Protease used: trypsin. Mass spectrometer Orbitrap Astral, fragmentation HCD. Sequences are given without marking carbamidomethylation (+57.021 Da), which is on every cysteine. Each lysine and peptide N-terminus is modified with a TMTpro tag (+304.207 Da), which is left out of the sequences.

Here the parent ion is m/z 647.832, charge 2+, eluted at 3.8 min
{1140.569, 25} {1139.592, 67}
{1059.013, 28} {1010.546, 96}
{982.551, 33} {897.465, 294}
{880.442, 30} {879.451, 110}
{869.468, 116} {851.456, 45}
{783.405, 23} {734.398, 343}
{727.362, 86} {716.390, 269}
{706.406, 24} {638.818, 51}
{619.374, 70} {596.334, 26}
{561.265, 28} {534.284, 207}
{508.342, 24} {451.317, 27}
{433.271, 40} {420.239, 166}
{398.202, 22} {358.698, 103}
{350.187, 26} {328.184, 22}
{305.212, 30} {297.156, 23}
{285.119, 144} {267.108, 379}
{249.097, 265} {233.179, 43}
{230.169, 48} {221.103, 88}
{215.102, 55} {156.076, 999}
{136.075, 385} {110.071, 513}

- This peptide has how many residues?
  A total of 8 residues.

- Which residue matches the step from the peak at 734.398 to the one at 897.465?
  Subtraction gives 163.067, which matches the residue mass of tyrosine (Y) (163.063).

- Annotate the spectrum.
  156.076 → y1
285.119 → y2
398.202 → y3
561.265 → y4
420.239 → b1
534.284 → b2
734.398 → b4
897.465 → b5
1010.546 → b6
1139.592 → b7
267.108 → y2-H2O
716.390 → b4-H2O
879.451 → b5-H2O
880.442 → b5-NH3
619.374 → a3
706.406 → a4
869.468 → a5
982.551 → a6
110.071 → Imm-H
136.075 → Imm-Y
305.212 → cleaved tag

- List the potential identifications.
  DNLSYIEH (confidence 99%)

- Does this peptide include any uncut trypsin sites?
  Count: 0.